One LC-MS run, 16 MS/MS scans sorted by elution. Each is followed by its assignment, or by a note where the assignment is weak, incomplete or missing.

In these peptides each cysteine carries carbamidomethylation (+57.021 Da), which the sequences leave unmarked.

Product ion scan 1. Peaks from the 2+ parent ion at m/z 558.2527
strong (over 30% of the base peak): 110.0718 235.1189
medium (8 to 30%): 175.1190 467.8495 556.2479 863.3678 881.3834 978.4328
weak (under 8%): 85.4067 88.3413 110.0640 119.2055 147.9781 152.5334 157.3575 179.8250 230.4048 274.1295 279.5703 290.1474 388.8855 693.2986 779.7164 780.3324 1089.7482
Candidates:
1. HPTSHHEDR, probability 0.99
Error: +0.4 ppm
Explained intensity: 82%
Marked peaks: y1 = 175.1190; y2 = 290.1474; y4 = 556.2479; y5 = 693.2986; y6 = 780.3324; y7 = 881.3834; y8 = 978.4328; b2 = 235.1189; y7-H2O = 863.3678; H immonium = 110.0718

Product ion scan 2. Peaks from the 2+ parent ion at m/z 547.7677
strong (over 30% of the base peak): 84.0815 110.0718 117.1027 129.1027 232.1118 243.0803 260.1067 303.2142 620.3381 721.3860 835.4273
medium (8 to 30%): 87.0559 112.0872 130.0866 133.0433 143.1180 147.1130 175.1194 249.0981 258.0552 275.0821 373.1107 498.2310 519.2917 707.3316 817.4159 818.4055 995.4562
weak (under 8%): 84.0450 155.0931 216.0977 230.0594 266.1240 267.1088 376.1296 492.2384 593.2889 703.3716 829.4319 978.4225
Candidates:
1. VCNTTTDRK, probability 0.99
Error: +2.0 ppm
Explained intensity: 67%
Marked peaks: y1 = 147.1130; y2 = 303.2142; y4 = 519.2917; y5 = 620.3381; y6 = 721.3860; y7 = 835.4273; y8 = 995.4562; y8++ = 498.2310; b2 = 260.1067; y1-H2O = 129.1027; y1-NH3 = 130.0866; y6-H2O = 703.3716; y7-H2O = 817.4159; y7-NH3 = 818.4055; y8-NH3 = 978.4225; a2 = 232.1118; NT internal = 216.0977; CN internal = 275.0821; CNT internal = 376.1296; K-NH3 immonium = 84.0815; N immonium = 87.0559; R-NH3 immonium = 112.0872; C(cam) immonium = 133.0433

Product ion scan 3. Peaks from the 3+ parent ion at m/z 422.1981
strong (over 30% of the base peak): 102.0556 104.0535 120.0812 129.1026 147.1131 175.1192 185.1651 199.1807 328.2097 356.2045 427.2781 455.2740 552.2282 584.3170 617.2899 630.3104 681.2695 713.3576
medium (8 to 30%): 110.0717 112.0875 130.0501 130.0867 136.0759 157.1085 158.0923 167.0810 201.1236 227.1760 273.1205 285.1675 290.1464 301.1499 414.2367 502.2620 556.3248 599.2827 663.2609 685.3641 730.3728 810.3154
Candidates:
1. RQAVEEMMDR, probability 0.99
Error: +2.0 ppm
Explained intensity: 56%
Marked peaks: y1 = 175.1192; y2 = 290.1464; y4 = 552.2282; y5 = 681.2695; y6 = 810.3154; b2 = 285.1675; b3 = 356.2045; b4 = 455.2740; b5 = 584.3170; b6 = 713.3576; y1-H2O = 157.1085; y1-NH3 = 158.0923; y2-NH3 = 273.1205; y5-H2O = 663.2609; a3 = 328.2097; a4 = 427.2781; a5 = 556.3248; a6 = 685.3641; E immonium = 102.0556; M immonium = 104.0535; R-NH3 immonium = 112.0875

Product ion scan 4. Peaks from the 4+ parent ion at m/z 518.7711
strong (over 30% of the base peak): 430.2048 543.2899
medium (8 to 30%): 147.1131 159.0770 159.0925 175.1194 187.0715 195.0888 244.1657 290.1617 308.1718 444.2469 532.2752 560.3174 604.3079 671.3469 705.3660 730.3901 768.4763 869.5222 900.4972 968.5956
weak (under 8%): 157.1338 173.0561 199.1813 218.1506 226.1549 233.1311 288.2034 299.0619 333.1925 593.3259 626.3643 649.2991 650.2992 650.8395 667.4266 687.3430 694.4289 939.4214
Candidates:
1. RSADLQTN(deam)GCVTTARPVPK, probability 0.99
Error: +3.5 ppm
Explained intensity: 56%
Marked peaks: y1 = 147.1131; y2 = 244.1657; y6 = 667.4266; y7 = 768.4763; y8 = 869.5222; y9 = 968.5956; y11++ = 593.3259; y12++ = 650.8395; b4 = 430.2048; b5 = 543.2899; b6 = 671.3469; y2-H2O = 226.1549; SA internal = 159.0770; N(deam)G internal = 173.0561; AD internal = 187.0715

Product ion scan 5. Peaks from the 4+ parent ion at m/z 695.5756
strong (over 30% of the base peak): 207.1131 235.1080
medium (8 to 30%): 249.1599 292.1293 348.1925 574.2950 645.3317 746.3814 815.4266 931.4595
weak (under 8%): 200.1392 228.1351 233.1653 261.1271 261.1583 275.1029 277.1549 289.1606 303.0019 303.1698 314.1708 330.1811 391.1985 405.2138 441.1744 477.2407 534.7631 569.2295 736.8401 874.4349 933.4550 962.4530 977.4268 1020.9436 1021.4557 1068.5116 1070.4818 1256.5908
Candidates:
1. SFLYQVSSHEQSESTHGQTAPSTGGR selected as M+1, probability 0.90
Explained intensity: 91%
Marked peaks: y3 = 289.1606; y5 = 477.2407; y6 = 574.2950; y7 = 645.3317; y8 = 746.3814; y9 = 874.4349; y10 = 931.4595; y11 = 1068.5116; y11++ = 534.7631; y13 = 1256.5908; y15++ = 736.8401; y19++ = 977.4268; y20++ = 1020.9436; y21++ = 1070.4818; b2 = 235.1080; b3 = 348.1925; b3-H2O = 330.1811; a2 = 207.1131; QV-CO internal = 200.1392; QV internal = 228.1351; FL-CO internal = 233.1653; LY-CO internal = 249.1599; FL internal = 261.1583; LY internal = 277.1549; YQ internal = 292.1293; YQV internal = 391.1985; LYQ internal = 405.2138; SSHE internal = 441.1744

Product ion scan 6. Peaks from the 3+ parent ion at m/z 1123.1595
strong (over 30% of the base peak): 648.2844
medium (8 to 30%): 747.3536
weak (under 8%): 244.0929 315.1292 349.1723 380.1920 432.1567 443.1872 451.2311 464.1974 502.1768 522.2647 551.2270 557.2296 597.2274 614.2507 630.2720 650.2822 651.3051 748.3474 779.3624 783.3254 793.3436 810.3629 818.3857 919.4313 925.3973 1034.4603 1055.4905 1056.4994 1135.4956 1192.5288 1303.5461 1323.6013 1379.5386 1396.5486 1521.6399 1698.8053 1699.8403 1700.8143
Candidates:
1. NAEQNGPVDGQGDNPGPQAAEQGTDTAVPSDSDK selected as M+1, probability 0.75
2. NAEQNGPVDGQGDNPGPQAAEQ(deam)GTDTAVPSDSDK, probability 0.10
Marked peaks for the leading candidate: y3 = 349.1723; y4 = 464.1974; y5 = 551.2270; y6 = 648.2844; y7 = 747.3536; y8 = 818.3857; y9 = 919.4313; y10 = 1034.4603; y12 = 1192.5288; b3 = 315.1292; b4 = 443.1872; b5 = 557.2296; b6 = 614.2507; b9 = 925.3973; y6-H2O = 630.2720; b6-NH3 = 597.2274; b8-NH3 = 793.3436; b14-NH3 = 1379.5386; PGPQ internal = 380.1920; PGPQA internal = 451.2311; PSDSD internal = 502.1768; PGPQAA internal = 522.2647

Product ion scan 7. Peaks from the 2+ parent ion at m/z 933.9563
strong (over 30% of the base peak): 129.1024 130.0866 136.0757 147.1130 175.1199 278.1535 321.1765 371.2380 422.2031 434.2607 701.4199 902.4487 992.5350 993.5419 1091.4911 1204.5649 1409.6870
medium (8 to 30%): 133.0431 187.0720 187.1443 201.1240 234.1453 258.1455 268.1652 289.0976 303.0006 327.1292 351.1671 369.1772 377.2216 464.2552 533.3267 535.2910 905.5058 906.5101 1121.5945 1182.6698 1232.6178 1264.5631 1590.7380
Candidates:
1. EGLSACQQ(deam)SGFPAVLSSK, probability 0.90
Error: +8.1 ppm
Explained intensity: 57%
Marked peaks: y1 = 147.1130; y2 = 234.1453; y3 = 321.1765; y4 = 434.2607; y5 = 533.3267; y7 = 701.4199; y9 = 905.5058; y10 = 992.5350; y11 = 1121.5945; y13 = 1409.6870; b2 = 187.0720; y1-H2O = 129.1024; y1-NH3 = 130.0866; y12-NH3 = 1232.6178; b4-H2O = 369.1772; LS internal = 201.1240; GLS internal = 258.1455; PAV internal = 268.1652; CQ internal = 289.0976; C(cam) immonium = 133.0431

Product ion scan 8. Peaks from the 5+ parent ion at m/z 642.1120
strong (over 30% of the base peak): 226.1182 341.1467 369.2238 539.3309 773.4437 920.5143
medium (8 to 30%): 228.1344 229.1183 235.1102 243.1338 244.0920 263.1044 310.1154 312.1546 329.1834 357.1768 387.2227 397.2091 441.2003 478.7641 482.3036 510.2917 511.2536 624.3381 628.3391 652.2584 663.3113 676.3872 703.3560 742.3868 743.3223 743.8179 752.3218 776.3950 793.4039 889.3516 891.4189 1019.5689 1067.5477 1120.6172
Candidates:
1. HGDQHEGQHYNISPQDLETVFPHGLPPR selected as M+1, probability 0.90
Explained intensity: 69%
Marked peaks: y3 = 369.2238; y4 = 482.3036; y5 = 539.3309; y6 = 676.3872; y7 = 773.4437; y7++ = 387.2227; y8 = 920.5143; y9 = 1019.5689; y9++ = 510.2917; y10 = 1120.6172; b3 = 310.1154; b8 = 889.3516; b11++ = 652.2584; b13++ = 752.3218; b13-H2O++ = 743.3223; b13-NH3++ = 743.8179; PQ internal = 226.1182; NI internal = 228.1344; DL internal = 229.1183; LE internal = 243.1338; DQ internal = 244.0920; PQD internal = 341.1467; QDL internal = 357.1768

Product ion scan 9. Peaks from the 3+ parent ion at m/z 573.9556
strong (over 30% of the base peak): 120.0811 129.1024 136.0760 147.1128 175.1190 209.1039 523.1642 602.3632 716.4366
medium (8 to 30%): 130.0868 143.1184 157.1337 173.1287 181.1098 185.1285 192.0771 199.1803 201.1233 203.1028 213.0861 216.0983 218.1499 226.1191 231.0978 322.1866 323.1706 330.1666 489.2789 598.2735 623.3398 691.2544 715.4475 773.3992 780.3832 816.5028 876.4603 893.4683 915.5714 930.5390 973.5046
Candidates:
1. M(ox)CSQPAVSQLLSNIR, probability 0.99
Error: +0.3 ppm
Explained intensity: 24%
Marked peaks: y1 = 175.1190; y4 = 489.2789; y5 = 602.3632; y6 = 715.4475; y8 = 930.5390; b4 = 523.1642; b6 = 691.2544

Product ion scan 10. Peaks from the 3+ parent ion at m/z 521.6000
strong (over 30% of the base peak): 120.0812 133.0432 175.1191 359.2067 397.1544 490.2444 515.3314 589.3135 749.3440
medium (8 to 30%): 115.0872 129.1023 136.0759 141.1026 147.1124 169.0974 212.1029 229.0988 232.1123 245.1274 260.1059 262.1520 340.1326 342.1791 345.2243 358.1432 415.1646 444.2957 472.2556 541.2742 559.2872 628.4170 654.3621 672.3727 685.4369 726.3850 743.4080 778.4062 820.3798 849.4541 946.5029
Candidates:
1. NPFLSLAACVMPSR, probability 0.99
Error: +2.3 ppm
Explained intensity: 68%
Marked peaks: y1 = 175.1191; y2 = 262.1520; y3 = 359.2067; y4 = 490.2444; y5 = 589.3135; y6 = 749.3440; y7 = 820.3798; b2 = 212.1029; b4 = 472.2556; b5 = 559.2872; b6 = 672.3727; b7 = 743.4080; y2-NH3 = 245.1274; y3-NH3 = 342.1791; b5-H2O = 541.2742; b6-H2O = 654.3621; b7-NH3 = 726.3850; MP internal = 229.0988; CV-CO internal = 232.1123; CV internal = 260.1059; F immonium = 120.0812; C(cam) immonium = 133.0432

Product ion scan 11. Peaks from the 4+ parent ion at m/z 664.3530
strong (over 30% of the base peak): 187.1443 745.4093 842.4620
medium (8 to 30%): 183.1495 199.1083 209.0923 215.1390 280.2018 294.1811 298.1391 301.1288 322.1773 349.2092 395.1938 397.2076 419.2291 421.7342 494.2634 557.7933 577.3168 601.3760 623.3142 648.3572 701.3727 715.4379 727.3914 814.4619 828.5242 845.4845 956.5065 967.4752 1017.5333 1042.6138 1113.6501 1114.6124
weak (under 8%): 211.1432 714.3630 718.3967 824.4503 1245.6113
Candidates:
1. EPLPPIQQHIWNMLNPPAEVTTK selected as M+1, probability 0.90
Explained intensity: 58%
Marked peaks: y3 = 349.2092; y5 = 577.3168; y6 = 648.3572; y7 = 745.4093; y8 = 842.4620; y8++ = 421.7342; y9 = 956.5065; y8-H2O = 824.4503; b2-H2O = 209.0923; b3-H2O = 322.1773; b4-H2O = 419.2291; a2 = 199.1083; PL-CO internal = 183.1495; PL internal = 211.1432; PAE internal = 298.1391; WN internal = 301.1288; PPAE internal = 395.1938; PAEV internal = 397.2076; PPAEV internal = 494.2634; PPIQQH internal = 701.3727

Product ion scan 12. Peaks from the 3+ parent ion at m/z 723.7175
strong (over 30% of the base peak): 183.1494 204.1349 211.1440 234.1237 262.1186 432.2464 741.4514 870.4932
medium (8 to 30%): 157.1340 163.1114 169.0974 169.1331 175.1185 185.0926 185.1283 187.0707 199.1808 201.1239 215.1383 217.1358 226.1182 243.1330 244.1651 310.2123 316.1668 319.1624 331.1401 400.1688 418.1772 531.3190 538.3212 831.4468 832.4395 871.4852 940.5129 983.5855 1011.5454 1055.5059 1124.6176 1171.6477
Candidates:
1. NFSSPLPSPAGMLEPLVLDGK, probability 0.99
Error: +5.5 ppm
Explained intensity: 67%
Marked peaks: y2 = 204.1349; y3 = 319.1624; y4 = 432.2464; y5 = 531.3190; y7 = 741.4514; y8 = 870.4932; y9 = 983.5855; y11 = 1171.6477; b2 = 262.1186; b11 = 1055.5059; b3-H2O = 331.1401; b4-H2O = 418.1772; a2 = 234.1237; PA internal = 169.0974; PL-CO internal = 183.1494; SP internal = 185.0926; PL internal = 211.1440; LE-CO internal = 215.1383; PAG internal = 226.1182; LE internal = 243.1330; PLV internal = 310.2123; PLVLD internal = 538.3212

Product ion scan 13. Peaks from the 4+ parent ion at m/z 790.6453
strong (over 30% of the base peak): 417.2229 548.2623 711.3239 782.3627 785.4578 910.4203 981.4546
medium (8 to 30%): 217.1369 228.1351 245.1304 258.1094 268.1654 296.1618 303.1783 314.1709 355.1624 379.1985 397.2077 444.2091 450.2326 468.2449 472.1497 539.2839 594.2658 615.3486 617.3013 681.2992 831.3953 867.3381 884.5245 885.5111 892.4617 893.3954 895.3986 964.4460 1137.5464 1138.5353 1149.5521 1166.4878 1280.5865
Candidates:
1. EAITAATCLTEALVDHLNVGVAQAYMNQR, probability 0.90
Error: +1.0 ppm
Explained intensity: 55%
Marked peaks: y2 = 303.1783; y3 = 417.2229; y4 = 548.2623; y5 = 711.3239; y6 = 782.3627; y7 = 910.4203; y8 = 981.4546; y10 = 1137.5464; b3 = 314.1709; y7-NH3 = 893.3954; b3-H2O = 296.1618; b4-H2O = 397.2077; b5-H2O = 468.2449; b6-H2O = 539.2839; LN internal = 228.1351

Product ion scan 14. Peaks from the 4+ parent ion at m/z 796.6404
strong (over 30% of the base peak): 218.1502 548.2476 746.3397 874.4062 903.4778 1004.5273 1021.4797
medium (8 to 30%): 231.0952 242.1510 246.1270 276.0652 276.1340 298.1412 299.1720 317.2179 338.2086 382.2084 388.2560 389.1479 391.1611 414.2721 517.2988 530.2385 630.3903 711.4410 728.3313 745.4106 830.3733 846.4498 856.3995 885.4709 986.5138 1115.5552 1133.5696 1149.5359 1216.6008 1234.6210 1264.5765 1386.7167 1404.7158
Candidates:
1. ERFDPTQFQDCIIQGLTETGTDLEAVAK selected as M+1, probability 0.90
Explained intensity: 88%
Marked peaks: y2 = 218.1502; y3 = 317.2179; y4 = 388.2560; y5 = 517.2988; y6 = 630.3903; y7 = 745.4106; y8 = 846.4498; y9 = 903.4778; y10 = 1004.5273; y11 = 1133.5696; y12 = 1234.6210; y14 = 1404.7158; b4 = 548.2476; b6 = 746.3397; b7 = 874.4062; b8 = 1021.4797; b9 = 1149.5359; y9-H2O = 885.4709; y10-H2O = 986.5138; y11-H2O = 1115.5552; y12-H2O = 1216.6008; y14-H2O = 1386.7167; b4-H2O = 530.2385; b6-H2O = 728.3313; b7-H2O = 856.3995; IQ internal = 242.1510; DC internal = 276.0652; QF internal = 276.1340; IQG internal = 299.1720; DCI internal = 389.1479; FQD internal = 391.1611

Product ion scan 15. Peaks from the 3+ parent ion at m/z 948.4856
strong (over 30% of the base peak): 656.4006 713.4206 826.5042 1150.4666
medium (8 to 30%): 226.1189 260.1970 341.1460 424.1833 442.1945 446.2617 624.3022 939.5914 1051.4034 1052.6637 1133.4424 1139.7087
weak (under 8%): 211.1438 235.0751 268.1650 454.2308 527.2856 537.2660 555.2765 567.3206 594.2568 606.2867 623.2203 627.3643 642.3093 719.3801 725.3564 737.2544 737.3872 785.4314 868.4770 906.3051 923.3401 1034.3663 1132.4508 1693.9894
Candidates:
1. M(ox)SMEQNWQVPQDTLSLLLGPLGELK, probability 0.80
2. MSM(ox)EQNWQVPQDTLSLLLGPLGELK, probability 0.15
Marked peaks for the leading candidate: y2 = 260.1970; y4 = 446.2617; y6 = 656.4006; y7 = 713.4206; y8 = 826.5042; y9 = 939.5914; y10 = 1052.6637; y11 = 1139.7087; y16 = 1693.9894; b2 = 235.0751; b5 = 623.2203; b6 = 737.2544; b7 = 923.3401; b8 = 1051.4034; b9 = 1150.4666; b7-NH3 = 906.3051; b8-NH3 = 1034.3663; b9-H2O = 1132.4508; b9-NH3 = 1133.4424; PL internal = 211.1438; PQ internal = 226.1189; LGP internal = 268.1650; PQD internal = 341.1460; PQDT internal = 442.1945; PQDTL internal = 555.2765; PQDTLS internal = 642.3093

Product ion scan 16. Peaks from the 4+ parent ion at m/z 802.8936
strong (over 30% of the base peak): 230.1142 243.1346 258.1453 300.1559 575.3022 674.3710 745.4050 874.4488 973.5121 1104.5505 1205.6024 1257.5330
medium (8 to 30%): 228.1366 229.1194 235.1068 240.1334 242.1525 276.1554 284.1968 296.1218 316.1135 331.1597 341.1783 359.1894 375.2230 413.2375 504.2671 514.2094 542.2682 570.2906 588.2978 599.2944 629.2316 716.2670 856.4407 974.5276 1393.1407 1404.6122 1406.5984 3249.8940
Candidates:
1. GILEESPSEAEDFISGITQTMVEAVAEVEK, probability 0.90
Error: +2.2 ppm
Explained intensity: 80%
Marked peaks: y2 = 276.1554; y3 = 375.2230; y4 = 504.2671; y5 = 575.3022; y6 = 674.3710; y7 = 745.4050; y8 = 874.4488; y9 = 973.5121; y10 = 1104.5505; y11 = 1205.6024; b3 = 284.1968; b4 = 413.2375; b12 = 1257.5330; b13 = 1404.6122; y2-H2O = 258.1453; y8-H2O = 856.4407; VE internal = 229.1194; TQ internal = 230.1142; LE internal = 243.1346; VEA internal = 300.1559; AED internal = 316.1135; TQT internal = 331.1597; SGIT internal = 359.1894; PSEAE internal = 514.2094

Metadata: The sample comes from Homo sapiens. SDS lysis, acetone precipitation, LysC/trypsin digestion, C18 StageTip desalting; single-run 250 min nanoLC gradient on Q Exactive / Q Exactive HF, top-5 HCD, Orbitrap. Digestion protease: trypsin. MS2 fragmentation method: HCD.